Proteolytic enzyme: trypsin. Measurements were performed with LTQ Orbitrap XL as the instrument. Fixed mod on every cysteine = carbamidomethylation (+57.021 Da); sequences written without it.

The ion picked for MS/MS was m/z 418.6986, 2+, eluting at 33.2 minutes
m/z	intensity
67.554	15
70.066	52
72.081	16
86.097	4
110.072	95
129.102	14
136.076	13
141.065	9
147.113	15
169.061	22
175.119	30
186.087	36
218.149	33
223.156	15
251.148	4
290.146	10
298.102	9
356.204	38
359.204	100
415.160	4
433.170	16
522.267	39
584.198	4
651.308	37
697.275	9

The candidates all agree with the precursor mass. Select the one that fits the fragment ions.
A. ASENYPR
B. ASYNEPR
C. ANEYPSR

(C)
Count of matched b and y ions: 1 for A, 1 for B and 5 for C.

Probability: 95%
Identified fragments: 175.119 y1 | 359.204 y3 | 522.267 y4 | 651.308 y5 | 186.087 b2 | 169.061 b2-NH3 | 298.102 b3-NH3 | 70.066 Imm-P | 136.076 Imm-Y